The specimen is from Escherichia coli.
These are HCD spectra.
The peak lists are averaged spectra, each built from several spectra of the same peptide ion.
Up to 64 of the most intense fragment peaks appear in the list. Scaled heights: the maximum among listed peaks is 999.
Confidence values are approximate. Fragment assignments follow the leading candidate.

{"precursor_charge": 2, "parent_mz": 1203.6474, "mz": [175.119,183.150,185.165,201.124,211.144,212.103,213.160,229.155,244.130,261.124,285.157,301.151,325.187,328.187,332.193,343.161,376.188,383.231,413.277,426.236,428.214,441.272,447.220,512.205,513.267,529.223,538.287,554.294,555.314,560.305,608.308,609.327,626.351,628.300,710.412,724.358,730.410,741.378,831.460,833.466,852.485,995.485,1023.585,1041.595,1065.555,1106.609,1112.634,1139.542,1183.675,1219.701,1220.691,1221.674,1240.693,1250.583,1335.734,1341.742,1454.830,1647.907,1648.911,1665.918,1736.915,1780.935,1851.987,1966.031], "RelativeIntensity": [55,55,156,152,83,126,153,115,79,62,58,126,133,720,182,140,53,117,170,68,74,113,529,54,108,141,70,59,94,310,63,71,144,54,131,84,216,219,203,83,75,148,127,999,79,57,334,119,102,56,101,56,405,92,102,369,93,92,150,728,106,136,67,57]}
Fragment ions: 183.150 (int PL-CO); 185.165 (a2+); 211.144 (int PL); 212.103 (int PN); 213.160 (b2+); 301.151 (int TGAA); 325.187 (int PNL); 328.187 (b3+); 332.193 (y3+); 343.161 (int DIN); 383.231 (int APLT); 413.277 (a4+); 426.236 (int PNLT); 441.272 (b4+); 447.220 (y4+); 538.287 (b5-NH3+); 554.294 (int PNLTGA); 555.314 (b5+); 560.305 (y5+); 609.327 (b6-NH3+); 626.351 (b6+); 724.358 (b7-NH3+); 730.410 (y7+); 741.378 (b7+); 831.460 (y8+); 833.466 (y17++); 1023.585 (y10-H2O+); 1041.595 (y10+); 1065.555 (b10+); 1112.634 (y11+); 1183.675 (y12+); 1240.693 (y13+); 1341.742 (y14+); 1454.830 (y15+); 1647.907 (y17-H2O+); 1648.911 (y17-H2O+ iso1); 1665.918 (y17+); 1780.935 (y18+); 1851.987 (y19+); 1966.031 (y20+)
Best hit: VIDINADPNLTGAAPLTGILN[+0.9840]GQK, high
Modified residues: deamidation on N21 | Theoretical neutral mass: 2405.2802 Da | Bonds covered: 17 of 23